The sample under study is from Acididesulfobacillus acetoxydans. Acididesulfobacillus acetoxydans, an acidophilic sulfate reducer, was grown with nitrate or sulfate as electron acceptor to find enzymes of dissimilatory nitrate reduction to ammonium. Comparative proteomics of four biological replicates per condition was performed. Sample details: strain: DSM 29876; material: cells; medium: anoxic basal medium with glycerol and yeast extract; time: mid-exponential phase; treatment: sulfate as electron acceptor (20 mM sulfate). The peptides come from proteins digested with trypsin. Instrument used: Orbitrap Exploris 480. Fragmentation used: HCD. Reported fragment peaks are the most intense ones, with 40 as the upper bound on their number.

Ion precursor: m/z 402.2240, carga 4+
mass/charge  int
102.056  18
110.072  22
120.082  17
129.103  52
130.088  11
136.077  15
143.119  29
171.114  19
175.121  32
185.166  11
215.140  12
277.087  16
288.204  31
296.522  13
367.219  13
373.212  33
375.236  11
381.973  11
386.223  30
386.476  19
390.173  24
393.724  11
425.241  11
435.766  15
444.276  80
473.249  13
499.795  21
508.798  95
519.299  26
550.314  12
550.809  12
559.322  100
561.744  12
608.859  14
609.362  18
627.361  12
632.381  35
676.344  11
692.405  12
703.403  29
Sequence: M(ox)ELVTESRLDKLR - 99%
Modifications: oxidation on M1; Calculated mass: 1604.8556 Da; Backbone bonds with an ion: 7 of 12; Protein match: Aminopeptidase YpdF (DEACI_2490, A0A8S0WGS5); Location: 1-13; Taxon: Acididesulfobacillus acetoxydans; Precursor neutral mass: 1604.867 Da; Order not fixed by the main ion series: M1-E2, S7-K11
Identified fragments: y9^2+ at 559.322; y8^2+ at 508.798; y7^2+ at 444.276; y9^3+ at 373.212; y1 at 175.121; y2 at 288.204; prec-CH4SO^4+ at 386.223; b3 at 390.173; y8-H2O^2+ at 499.795; prec-CH4SO^4+ M+1 at 386.476; y10^2+ M+1 at 609.362; imm E at 102.056; b2 at 277.087; y7-NH3^2+ at 435.766; y10^2+ at 608.859; y7^3+ at 296.522; y9-NH3^2+ at 550.809; y9-H2O^2+ at 550.314; b4-CH4SO at 425.241